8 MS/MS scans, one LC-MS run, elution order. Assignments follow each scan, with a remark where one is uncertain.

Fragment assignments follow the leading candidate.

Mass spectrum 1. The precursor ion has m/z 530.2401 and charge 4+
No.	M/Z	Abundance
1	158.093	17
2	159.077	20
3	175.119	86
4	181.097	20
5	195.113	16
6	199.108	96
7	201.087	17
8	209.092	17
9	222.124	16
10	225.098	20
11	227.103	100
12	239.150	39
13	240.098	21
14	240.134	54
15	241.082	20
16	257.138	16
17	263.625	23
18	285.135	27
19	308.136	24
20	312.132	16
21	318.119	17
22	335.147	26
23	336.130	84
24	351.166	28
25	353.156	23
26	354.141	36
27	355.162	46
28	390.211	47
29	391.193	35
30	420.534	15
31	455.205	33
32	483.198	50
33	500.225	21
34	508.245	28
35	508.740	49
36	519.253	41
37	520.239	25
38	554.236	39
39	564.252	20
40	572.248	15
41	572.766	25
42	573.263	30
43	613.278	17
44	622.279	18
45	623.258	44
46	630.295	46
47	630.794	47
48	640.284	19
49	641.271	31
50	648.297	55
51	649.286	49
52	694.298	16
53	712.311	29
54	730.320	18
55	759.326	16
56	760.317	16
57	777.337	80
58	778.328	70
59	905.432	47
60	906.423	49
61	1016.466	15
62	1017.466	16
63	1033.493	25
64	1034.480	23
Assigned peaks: y1 (175.119), y3 (390.211), y4 (519.253), y5 (648.297), y6 (777.337), y7 (905.432), y8 (1033.493), y10++ (630.295), y10+++ (420.534), b3 (354.141), b5 (572.248), b7 (730.320), y1-NH3 (158.093), y6-H2O (759.326), y6-NH3 (760.317), y8-NH3 (1016.466), y8-H2O++ (508.245), y8-NH3++ (508.740), y9-H2O++ (572.766), y9-NH3++ (573.263), b3-H2O (336.130), b4-H2O (483.198), b5-H2O (554.236), b6-H2O (641.271), b7-H2O (712.311), int(AS) (159.077), int(EP-CO) (199.108), int(AE) (201.087), int(EP-H2O) (209.092), int(SH) (225.098), int(EP) (227.103), int(HF-CO) (257.138), int(HF) (285.135), int(PEQ) (355.162), y10++ isotope (630.794), y8-NH3 isotope (1017.466)
Leading candidate: Q[+0.9840]SHFASAEPEQKEEESQR
Match probability: 0.80
Other candidates: QSHFASAEPEQ[+0.9840]KEEESQR - 0.10
Localization is not certain.
Observed mass: 2116.931 Da

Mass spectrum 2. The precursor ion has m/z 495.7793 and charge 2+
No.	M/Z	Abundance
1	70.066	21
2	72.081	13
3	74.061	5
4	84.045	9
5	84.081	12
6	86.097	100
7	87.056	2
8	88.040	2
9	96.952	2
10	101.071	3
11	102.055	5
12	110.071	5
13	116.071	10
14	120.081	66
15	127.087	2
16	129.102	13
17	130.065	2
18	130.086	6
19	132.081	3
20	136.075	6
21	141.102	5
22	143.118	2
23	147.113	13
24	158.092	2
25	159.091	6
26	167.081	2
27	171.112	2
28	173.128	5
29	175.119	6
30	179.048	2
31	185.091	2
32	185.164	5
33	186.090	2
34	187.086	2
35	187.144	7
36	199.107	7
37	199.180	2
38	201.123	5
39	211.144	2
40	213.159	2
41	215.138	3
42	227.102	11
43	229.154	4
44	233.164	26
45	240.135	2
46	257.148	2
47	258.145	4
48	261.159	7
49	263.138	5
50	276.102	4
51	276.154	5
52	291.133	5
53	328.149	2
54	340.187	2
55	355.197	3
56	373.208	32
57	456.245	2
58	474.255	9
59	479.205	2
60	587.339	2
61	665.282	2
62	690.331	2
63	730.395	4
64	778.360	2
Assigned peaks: y1 (147.113), y2 (276.154), y3 (373.208), y4 (474.255), y5 (587.339), y6 (730.395), b2 (261.159), y1-H2O (129.102), y1-NH3 (130.086), y2-H2O (258.145), y3-H2O (355.197), y4-H2O (456.245), a2 (233.164), int(TP-CO) (171.112), int(IT-CO) (187.144), int(TP) (199.107), int(IT) (215.138), int(PE) (227.102), int(E[+14.0157]I-CO) (229.154), int(E[+14.0157]I) (257.148), int(FE[+14.0157]-CO) (263.138), int(FE[+14.0157]) (291.133), int(TPE) (328.149), immonium P (70.066), immonium T (74.061), immonium E-H2O (84.045), immonium K-NH3 (84.081), immonium L/I (86.097), immonium E (102.055), immonium F (120.081)
Leading candidate: LFE[+14.0157]ITPEK
Match probability: 0.90
Mods: methylation on E3
Calculated monoisotopic mass: 989.5433 Da
Error: +0.7 ppm
Observed mass: 989.544 Da

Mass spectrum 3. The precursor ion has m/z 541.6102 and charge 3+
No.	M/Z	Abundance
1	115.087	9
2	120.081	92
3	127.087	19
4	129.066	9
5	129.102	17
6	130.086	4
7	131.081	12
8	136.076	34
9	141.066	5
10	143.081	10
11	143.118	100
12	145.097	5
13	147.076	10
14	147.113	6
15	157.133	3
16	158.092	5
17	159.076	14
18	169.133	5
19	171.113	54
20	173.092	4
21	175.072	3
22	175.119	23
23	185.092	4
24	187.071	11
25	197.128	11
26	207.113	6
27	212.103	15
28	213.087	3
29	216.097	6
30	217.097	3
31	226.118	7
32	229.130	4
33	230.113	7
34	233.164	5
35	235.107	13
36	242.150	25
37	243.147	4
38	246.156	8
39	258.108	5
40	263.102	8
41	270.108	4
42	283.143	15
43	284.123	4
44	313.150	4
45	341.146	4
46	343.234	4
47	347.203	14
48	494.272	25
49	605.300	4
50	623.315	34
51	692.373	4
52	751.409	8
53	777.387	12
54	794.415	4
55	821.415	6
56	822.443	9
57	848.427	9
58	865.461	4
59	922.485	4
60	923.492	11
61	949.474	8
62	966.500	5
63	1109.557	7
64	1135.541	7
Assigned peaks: none made
Leading candidate: no confident match
Observed mass: 1621.809 Da

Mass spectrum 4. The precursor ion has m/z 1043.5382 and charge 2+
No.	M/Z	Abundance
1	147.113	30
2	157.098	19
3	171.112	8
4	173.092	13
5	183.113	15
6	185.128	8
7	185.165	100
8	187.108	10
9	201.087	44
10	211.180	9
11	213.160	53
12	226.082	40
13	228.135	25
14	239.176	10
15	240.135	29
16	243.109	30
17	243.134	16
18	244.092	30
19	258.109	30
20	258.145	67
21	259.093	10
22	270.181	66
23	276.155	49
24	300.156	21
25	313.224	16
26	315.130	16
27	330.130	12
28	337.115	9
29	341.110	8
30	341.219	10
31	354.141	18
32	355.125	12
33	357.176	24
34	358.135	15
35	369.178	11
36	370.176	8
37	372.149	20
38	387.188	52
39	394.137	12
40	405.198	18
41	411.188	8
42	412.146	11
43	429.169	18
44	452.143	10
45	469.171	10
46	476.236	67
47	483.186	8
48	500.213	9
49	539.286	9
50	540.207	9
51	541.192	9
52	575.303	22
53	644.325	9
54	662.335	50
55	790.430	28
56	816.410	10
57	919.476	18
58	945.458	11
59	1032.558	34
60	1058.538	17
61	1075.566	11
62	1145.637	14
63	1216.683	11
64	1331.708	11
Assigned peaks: none made
Leading candidate: unidentified
Observed mass: 2085.062 Da

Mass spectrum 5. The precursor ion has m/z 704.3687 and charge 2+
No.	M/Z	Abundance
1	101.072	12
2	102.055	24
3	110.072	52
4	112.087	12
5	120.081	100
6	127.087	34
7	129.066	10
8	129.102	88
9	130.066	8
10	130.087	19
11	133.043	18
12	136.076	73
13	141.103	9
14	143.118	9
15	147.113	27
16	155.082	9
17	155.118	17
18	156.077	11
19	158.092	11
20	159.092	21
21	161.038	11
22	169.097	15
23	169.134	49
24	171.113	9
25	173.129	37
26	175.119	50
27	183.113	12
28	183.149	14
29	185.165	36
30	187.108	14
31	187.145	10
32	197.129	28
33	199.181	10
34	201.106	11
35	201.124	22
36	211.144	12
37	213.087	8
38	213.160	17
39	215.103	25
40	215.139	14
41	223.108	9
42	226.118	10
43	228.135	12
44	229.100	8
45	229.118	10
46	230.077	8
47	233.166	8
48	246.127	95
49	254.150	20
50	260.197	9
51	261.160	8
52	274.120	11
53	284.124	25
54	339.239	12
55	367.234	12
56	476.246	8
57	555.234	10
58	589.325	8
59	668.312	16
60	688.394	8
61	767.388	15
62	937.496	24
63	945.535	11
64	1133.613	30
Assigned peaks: y1 (175.119), y4 (555.234), y5 (668.312), y6 (767.388), y8 (937.496), y10 (1133.613), b2 (274.120), y1-NH3 (158.092), a1 (133.043), a2 (246.127), int(PVG) (254.150), int(IPVG) (367.234), immonium R-NH3 (112.087), immonium Y (136.076)
Leading candidate: C[+57.0215]IPVGLVIGYC[+57.0215]R selected as M+1
Match probability: 0.99
Mods: carbamidomethylation on C1 and carbamidomethylation on C11
Calculated monoisotopic mass: 1405.7210 Da
Observed mass: 1406.723 Da (M+1 peak)

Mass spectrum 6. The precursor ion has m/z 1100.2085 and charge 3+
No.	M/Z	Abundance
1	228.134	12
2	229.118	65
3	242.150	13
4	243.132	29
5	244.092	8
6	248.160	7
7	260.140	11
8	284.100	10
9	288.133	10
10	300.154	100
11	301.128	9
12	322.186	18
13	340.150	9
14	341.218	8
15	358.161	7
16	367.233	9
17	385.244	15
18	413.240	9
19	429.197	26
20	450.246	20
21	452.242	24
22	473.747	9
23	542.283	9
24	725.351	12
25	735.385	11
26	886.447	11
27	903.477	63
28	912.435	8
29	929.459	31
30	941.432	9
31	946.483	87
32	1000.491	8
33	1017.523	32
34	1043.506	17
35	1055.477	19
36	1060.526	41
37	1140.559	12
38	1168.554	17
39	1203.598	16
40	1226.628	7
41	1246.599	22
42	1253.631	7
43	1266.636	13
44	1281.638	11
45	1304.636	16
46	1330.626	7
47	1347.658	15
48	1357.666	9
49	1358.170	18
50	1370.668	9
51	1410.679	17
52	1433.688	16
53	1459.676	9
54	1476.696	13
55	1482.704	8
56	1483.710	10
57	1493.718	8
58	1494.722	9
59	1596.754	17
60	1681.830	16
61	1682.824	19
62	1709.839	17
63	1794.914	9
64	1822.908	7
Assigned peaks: y2 (322.186), y3 (450.246), y5 (735.385), y7 (946.483), y7++ (473.747), y8 (1060.526), y9 (1246.599), y10 (1347.658), y11 (1476.696), y22++ (1330.626), y25+++ (1000.491), b2 (229.118), b3 (300.154), b4 (413.240), b5 (542.283), b11 (1266.636), b13 (1482.704), b15 (1596.754), b16 (1709.839), b17 (1822.908), y7-NH3 (929.459), y8-NH3 (1043.506), y11-NH3 (1459.676), y23-NH3++ (1370.668), b21-NH3++ (1168.554), a4 (385.244), a16 (1681.830), a17 (1794.914), int(GGL) (228.134), int(LE) (243.132), int(EGG) (244.092), int(TW-CO) (260.140), int(TW) (288.133), int(WN) (301.128), int(GGLI) (341.218), int(DALE) (429.197), int(PDNRIE) (725.351), b13 isotope (1483.710), a16 isotope (1682.824)
Leading candidate: LDALEPDNRIESEGGLIETWNPNNK[+43.0058]QFR
Match probability: 0.90
Mods: carbamylation on K25
Calculated monoisotopic mass: 3297.6014 Da
Error: +0.7 ppm
Observed mass: 3297.604 Da

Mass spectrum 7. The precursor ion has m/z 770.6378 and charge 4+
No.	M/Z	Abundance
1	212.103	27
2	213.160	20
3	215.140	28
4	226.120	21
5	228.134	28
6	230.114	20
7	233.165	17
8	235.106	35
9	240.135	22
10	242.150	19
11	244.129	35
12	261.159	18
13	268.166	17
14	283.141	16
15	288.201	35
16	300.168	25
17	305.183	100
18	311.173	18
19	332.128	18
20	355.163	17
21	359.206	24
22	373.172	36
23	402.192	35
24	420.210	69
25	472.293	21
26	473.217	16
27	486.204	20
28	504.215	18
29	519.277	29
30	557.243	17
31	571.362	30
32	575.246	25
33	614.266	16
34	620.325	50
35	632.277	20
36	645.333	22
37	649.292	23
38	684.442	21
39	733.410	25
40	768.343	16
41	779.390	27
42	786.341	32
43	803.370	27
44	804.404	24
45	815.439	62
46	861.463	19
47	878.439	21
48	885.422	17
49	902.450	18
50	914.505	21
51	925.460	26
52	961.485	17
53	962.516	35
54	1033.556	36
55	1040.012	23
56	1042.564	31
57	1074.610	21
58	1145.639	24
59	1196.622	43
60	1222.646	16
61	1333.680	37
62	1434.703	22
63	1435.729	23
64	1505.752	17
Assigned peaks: none made
Leading candidate: no reliable match
Observed mass: 3078.522 Da

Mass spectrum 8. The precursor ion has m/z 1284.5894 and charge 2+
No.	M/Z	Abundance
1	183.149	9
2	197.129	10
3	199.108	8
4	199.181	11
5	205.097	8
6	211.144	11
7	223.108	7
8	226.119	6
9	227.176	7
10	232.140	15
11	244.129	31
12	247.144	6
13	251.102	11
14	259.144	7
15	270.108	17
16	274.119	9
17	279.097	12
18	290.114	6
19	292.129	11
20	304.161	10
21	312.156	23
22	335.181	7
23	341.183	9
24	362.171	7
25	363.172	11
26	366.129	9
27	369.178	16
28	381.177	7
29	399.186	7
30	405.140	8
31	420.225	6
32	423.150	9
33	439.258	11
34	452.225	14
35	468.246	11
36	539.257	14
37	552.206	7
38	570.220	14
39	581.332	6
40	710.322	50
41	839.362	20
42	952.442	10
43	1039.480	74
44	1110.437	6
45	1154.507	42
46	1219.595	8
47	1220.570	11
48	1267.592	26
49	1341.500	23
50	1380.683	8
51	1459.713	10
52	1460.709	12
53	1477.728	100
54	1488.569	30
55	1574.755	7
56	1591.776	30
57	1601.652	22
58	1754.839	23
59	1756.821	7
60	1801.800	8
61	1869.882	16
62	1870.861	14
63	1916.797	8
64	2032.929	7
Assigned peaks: y2 (232.140), y4 (452.225), y5 (539.257), y7 (710.322), y8 (839.362), y9 (952.442), y10 (1039.480), y11 (1154.507), y12 (1267.592), y13 (1380.683), y14 (1477.728), y15 (1591.776), y16 (1754.839), y18 (2032.929), b3 (244.129), y14-H2O (1459.713), y14-NH3 (1460.709), y15-NH3 (1574.755), b3-H2O (226.119), int(PL-CO) (183.149), int(LL-CO) (199.181), int(FG) (205.097), int(PL) (211.144), int(SY-CO) (223.108), int(LL) (227.176), int(VF) (247.144), int(SY) (251.102), int(FGS-H2O) (274.119), int(YD) (279.097), int(FGS) (292.129), int(SYD) (366.129), int(GSYD) (423.150), int(PLLD) (439.258)
Leading candidate: SGVFGSYDYNPLLDSLEGNSGYGR selected as M+1
Match probability: 0.99
Mods: none
Calculated monoisotopic mass: 2566.1612 Da
Observed mass: 2567.164 Da (M+1 peak)

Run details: Digestion protease: trypsin. Fragment ions were generated by HCD.